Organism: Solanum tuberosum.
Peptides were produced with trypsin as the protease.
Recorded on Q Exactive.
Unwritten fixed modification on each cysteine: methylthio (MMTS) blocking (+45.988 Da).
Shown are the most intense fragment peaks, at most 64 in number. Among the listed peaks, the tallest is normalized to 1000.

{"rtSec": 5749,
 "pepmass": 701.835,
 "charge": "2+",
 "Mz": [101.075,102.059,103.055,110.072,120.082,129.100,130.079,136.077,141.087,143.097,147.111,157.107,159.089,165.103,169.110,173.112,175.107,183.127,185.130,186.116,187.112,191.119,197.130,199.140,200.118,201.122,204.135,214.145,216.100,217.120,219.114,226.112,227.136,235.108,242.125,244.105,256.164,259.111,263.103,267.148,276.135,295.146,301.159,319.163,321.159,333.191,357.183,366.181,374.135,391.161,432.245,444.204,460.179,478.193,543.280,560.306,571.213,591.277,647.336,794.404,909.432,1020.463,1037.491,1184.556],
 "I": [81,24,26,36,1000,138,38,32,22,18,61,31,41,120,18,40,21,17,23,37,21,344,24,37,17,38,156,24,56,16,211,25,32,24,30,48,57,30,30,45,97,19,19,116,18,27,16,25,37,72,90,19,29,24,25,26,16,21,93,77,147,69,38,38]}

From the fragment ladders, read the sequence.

From precursor m/z 701.835 and charge 2+, the neutral mass comes to 1401.655 Da.

y-ion series, C-terminus onward, starting at 19.018 (water plus a proton):
y1 147.111: +128.093 = K
y2 204.135: +57.024 = G
y3 319.163: +115.028 = D
y4 432.245: +113.082 = L/I
y5 560.306: +128.061 = Q
y6 647.336: +87.030 = S
y7 794.404: +147.068 = F
y8 909.432: +115.028 = D
y9 1037.491: +128.059 = Q
y10 1184.556: +147.065 = F
Mass difference, last y ion to MH+: 218.11 = a gap that may be A + F (this step gives no order)

Reading from the N-terminal end, the b series starts at a proton (1.007):
b2 219.114: +218.107 = a gap that may be A + F (this step gives no order)
b3 366.181: +147.067 = F

Partial sequence: [218.107 Da]FQDFSQLDGK. Mass does not tell L from I, so L stands for either.

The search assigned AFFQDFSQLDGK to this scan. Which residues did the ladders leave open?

218.107 = AF (calculated 218.106)
Peptide mass: 1401.656 Da (calculated).

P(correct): 99%
What each peak is: y1 (147.11); y2 (204.14); y3 (319.16); y4 (432.25); y5 (560.31); y6 (647.34); y7 (794.40); y8 (909.43); y9 (1037.49); y10 (1184.56); b2 (219.11); b3 (366.18); y5-NH3 (543.28); y9-NH3 (1020.46); a2 (191.12); internal-FS (235.11); internal-DF (263.10); internal-FF-CO (267.15); internal-FQ (276.14); internal-FF (295.15); internal-FQD (391.16); internal-QDFS (478.19); imm(F) (120.08)